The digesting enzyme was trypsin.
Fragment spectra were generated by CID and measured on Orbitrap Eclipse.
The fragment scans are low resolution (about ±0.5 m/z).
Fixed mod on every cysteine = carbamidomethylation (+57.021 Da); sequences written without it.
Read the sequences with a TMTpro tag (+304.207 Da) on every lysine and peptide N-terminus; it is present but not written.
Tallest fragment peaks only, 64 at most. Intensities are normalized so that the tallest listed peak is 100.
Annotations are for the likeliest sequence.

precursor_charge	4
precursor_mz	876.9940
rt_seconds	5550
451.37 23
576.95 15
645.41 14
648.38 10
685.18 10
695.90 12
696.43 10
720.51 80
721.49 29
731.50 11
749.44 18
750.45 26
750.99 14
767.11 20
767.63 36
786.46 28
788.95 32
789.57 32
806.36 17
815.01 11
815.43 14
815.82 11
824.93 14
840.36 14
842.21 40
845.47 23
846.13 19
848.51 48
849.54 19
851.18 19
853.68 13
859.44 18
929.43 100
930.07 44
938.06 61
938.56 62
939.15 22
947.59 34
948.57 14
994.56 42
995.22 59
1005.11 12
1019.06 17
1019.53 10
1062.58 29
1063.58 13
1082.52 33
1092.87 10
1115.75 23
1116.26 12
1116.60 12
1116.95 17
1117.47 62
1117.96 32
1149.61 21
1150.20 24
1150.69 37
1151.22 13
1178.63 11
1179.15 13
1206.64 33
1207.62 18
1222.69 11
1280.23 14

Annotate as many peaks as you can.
{"451.37": "y(1) +K", "720.51": "y(4) +PGD", "576.95": "y(5)^2 +K", "645.41": "y(6)^2 +H", "788.95": "y(8)^2 +WT", "938.06": "y(11)^2 +GQI", "994.56": "y(12)^2 +I", "1150.20": "y(15)^2 +PTL", "786.46": "y(16)^3 +G", "648.38": "b(3) +LDD", "749.44": "b(4) +T", "848.51": "b(5) +V", "947.59": "b(6) +V", "1062.58": "b(7) +D", "1149.61": "b(8) +S", "1206.64": "b(9) +G", "929.43": "b(20)^3", "750.45": "b(12)-H2O^2", "1178.63": "y(16)^2 or a(9)", "721.49": "y(4)+i", "849.54": "b(5)+i", "948.57": "b(6)+i", "1063.58": "b(7)+i", "1207.62": "b(9)+i"}

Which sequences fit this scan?
LDDTVVDSGPTLIGQIWTHKPGDK, 0.99

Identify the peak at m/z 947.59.
The m/z 947.59 peak is b(6), meaning the first 6 residues (LDDTVV), charge 1+.

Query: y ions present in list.
y1, y4, y5, y6, y8, y11, y12, y15 and y16.

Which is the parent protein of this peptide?
Putative protease (KY5_3968c, A0A291QBV5), residues 459 to 482.